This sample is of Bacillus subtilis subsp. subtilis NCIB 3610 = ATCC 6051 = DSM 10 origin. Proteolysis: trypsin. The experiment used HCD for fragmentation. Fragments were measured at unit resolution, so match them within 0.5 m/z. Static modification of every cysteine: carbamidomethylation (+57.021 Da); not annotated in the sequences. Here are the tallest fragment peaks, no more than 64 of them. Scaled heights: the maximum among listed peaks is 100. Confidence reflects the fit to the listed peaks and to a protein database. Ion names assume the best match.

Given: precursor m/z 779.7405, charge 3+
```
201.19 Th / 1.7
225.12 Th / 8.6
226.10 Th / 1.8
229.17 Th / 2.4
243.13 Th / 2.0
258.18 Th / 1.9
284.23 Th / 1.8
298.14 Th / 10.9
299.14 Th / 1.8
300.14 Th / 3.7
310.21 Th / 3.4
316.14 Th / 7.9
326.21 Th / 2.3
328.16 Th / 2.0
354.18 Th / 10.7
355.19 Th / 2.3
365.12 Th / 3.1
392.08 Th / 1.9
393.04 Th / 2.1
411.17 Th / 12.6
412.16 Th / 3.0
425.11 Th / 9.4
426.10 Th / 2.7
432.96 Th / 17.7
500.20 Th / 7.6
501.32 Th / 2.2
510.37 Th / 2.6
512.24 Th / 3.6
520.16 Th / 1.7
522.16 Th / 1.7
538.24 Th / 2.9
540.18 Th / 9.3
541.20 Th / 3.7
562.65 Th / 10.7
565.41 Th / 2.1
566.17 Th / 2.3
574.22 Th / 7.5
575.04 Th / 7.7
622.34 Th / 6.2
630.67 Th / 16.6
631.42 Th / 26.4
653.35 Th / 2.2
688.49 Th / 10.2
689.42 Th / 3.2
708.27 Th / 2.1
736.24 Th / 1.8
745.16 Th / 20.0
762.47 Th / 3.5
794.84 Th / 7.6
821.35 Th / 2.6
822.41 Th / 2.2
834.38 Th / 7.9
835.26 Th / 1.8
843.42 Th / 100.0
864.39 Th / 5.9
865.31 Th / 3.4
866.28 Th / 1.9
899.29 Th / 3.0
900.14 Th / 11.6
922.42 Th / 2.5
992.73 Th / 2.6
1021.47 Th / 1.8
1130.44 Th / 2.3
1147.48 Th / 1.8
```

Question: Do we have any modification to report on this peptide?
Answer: Yes, the peptide carries cyclisation to pyroglutamate on the N-terminus.

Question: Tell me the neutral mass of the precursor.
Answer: It is 2336.200 Da, since (m/z − 1.00728) × 3 gives that value.

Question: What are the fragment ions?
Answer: 225.12 = b2+, 326.21 = a3+, 354.18 = b3+, 355.19 = b3+ M+1, 411.17 = b4+, 412.16 = b4+ M+1, 425.11 = b8++, 432.96 = y7++, 500.20 = y4+, 501.32 = y4+ M+1, 512.24 = a5+, 540.18 = b5+, 541.20 = b5+ M+1, 562.65 = y15+++, 574.22 = y10++, 630.67 = y11++, 653.35 = b6+, 688.49 = y12++, 745.16 = y13++, 843.42 = y15++, 864.39 = y7+, 865.31 = y7+ M+1, 992.73 = y18++

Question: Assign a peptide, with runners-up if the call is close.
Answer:
1. (pyro)-QLEGELPVLDLPADHARPPMR [high]